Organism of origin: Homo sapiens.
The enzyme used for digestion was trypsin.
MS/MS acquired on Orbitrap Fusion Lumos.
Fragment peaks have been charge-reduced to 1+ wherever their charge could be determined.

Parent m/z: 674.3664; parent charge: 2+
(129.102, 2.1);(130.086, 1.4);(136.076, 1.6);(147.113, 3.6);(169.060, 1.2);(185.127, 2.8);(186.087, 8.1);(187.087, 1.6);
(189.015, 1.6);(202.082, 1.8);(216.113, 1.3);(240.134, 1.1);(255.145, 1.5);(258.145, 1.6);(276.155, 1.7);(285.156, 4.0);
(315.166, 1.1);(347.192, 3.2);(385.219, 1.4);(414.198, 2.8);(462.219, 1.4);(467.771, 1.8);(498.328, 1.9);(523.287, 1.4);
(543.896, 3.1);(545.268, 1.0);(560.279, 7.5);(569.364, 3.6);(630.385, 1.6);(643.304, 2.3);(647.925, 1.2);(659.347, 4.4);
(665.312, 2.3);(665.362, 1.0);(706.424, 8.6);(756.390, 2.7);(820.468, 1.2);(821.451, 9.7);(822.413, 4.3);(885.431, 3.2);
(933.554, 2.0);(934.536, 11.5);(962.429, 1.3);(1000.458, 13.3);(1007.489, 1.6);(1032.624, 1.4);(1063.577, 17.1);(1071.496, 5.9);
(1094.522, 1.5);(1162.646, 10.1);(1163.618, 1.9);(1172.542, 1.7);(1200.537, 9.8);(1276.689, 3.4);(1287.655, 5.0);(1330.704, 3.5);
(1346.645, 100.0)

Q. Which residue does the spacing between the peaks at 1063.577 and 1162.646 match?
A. Gap 99.069: valine (V), residue mass 99.068.

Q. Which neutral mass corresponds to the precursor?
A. That works out to 1346.718 Da: (m/z − 1.00728) × 2.

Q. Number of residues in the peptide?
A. It has 12 residues.

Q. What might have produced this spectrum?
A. ANVELDHATLVR(+10.01), probability 99%

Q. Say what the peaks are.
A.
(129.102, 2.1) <n/a>;(130.086, 1.4) <n/a>;(136.076, 1.6) <n/a>;(147.113, 3.6) <n/a>;(169.060, 1.2) <b2-NH3>;(185.127, 2.8) <y1>;(186.087, 8.1) <b2>;(187.087, 1.6) <n/a>;
(189.015, 1.6) <n/a>;(202.082, 1.8) <n/a>;(216.113, 1.3) <n/a>;(240.134, 1.1) <n/a>;(255.145, 1.5) <n/a>;(258.145, 1.6) <n/a>;(276.155, 1.7) <n/a>;(285.156, 4.0) <b3>;
(315.166, 1.1) <n/a>;(347.192, 3.2) <n/a>;(385.219, 1.4) <n/a>;(414.198, 2.8) <b4>;(462.219, 1.4) <n/a>;(467.771, 1.8) <y8++>;(498.328, 1.9) <y4>;(523.287, 1.4) <y9-H2O++>;
(543.896, 3.1) <n/a>;(545.268, 1.0) <n/a>;(560.279, 7.5) <n/a>;(569.364, 3.6) <y5>;(630.385, 1.6) <n/a>;(643.304, 2.3) <n/a>;(647.925, 1.2) <n/a>;(659.347, 4.4) <n/a>;
(665.312, 2.3) <n/a>;(665.362, 1.0) <precursor-H2O++>;(706.424, 8.6) <y6>;(756.390, 2.7) <n/a>;(820.468, 1.2) <n/a>;(821.451, 9.7) <y7>;(822.413, 4.3) <n/a>;(885.431, 3.2) <n/a>;
(933.554, 2.0) <n/a>;(934.536, 11.5) <y8>;(962.429, 1.3) <n/a>;(1000.458, 13.3) <n/a>;(1007.489, 1.6) <n/a>;(1032.624, 1.4) <n/a>;(1063.577, 17.1) <y9>;(1071.496, 5.9) <n/a>;
(1094.522, 1.5) <n/a>;(1162.646, 10.1) <y10>;(1163.618, 1.9) <n/a>;(1172.542, 1.7) <n/a>;(1200.537, 9.8) <n/a>;(1276.689, 3.4) <y11>;(1287.655, 5.0) <n/a>;(1330.704, 3.5) <n/a>;
(1346.645, 100.0) <n/a>

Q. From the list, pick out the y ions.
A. y1, y4, y5, y6, y7, y8, y9, y10 and y11.

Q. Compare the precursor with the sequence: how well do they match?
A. The m/z should be 674.3664 in theory, so the error is 0.0 ppm.